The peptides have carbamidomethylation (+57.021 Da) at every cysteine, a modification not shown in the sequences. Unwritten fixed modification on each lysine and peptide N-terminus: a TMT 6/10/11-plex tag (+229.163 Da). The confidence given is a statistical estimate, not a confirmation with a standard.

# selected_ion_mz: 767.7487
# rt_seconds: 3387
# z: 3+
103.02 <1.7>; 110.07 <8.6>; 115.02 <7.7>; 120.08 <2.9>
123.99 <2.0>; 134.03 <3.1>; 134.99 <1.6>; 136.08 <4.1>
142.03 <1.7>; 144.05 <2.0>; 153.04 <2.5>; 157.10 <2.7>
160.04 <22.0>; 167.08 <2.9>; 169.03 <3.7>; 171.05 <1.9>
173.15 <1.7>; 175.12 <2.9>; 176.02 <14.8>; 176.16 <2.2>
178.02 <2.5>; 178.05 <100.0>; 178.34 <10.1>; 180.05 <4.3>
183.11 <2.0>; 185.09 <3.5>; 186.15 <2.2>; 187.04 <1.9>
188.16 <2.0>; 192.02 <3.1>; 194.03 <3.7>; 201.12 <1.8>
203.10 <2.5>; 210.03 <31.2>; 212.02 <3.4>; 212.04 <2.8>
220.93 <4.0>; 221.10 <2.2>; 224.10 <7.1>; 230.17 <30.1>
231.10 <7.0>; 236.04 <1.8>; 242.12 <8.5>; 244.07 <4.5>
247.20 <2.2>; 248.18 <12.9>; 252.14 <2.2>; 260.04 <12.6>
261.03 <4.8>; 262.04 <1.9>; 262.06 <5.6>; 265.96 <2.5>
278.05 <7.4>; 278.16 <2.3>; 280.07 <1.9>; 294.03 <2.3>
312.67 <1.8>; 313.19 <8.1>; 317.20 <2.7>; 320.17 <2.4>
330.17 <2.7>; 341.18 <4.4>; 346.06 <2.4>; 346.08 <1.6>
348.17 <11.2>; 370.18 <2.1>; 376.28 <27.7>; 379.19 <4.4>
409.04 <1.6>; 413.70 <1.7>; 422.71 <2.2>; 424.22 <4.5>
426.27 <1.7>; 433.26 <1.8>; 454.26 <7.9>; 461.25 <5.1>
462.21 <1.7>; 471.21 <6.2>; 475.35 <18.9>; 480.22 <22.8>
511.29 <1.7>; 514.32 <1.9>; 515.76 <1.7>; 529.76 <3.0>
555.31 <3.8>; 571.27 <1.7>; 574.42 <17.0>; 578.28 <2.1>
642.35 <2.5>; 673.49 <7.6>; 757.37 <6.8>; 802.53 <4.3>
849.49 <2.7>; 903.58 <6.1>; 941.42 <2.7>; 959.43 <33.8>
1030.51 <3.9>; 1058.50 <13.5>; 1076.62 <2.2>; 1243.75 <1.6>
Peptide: SHTSDSDVPSGVTEVVVK [0.99]
Modified residues: only the fixed ones | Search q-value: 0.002 | From protein: Clusterin (CLU, P10909) | Organism: Homo sapiens | Measured neutral mass: 2300.224 Da | Cleavage: one end was not made by the enzyme
Annotated peaks:
m/z 110.07: imm H
m/z 224.10: int. PSG-H2O
m/z 230.17: tag ion
m/z 242.12: int. PSG
m/z 278.16: b3 2+
m/z 312.67: b4-H2O 2+
m/z 317.20: b1
m/z 330.17: int. VTE
m/z 341.18: int. VPSG
m/z 370.18: b5-H2O 2+
m/z 376.28: y1
m/z 379.19: b5 2+
m/z 413.70: b6-H2O 2+
m/z 422.71: b6 2+
m/z 426.27: a2
m/z 454.26: b2
m/z 471.21: b7-H2O 2+
m/z 475.35: y2
m/z 480.22: b7 2+
m/z 529.76: b8 2+
m/z 555.31: b3
m/z 571.27: int. PSGVTE
m/z 574.42: y3
m/z 578.28: b9 2+
m/z 642.35: b4
m/z 673.49: y4
m/z 757.37: b5
m/z 802.53: y5
m/z 903.58: y6
m/z 941.42: b7-H2O
m/z 959.43: b7
m/z 1030.51: a8
m/z 1058.50: b8
m/z 1243.75: y10

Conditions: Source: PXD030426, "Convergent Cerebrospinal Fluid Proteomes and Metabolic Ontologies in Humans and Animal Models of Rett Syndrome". Species in the dataset: Homo sapiens and Rattus norvegicus. The protease here was trypsin. Instrument: Orbitrap Fusion Lumos, HCD.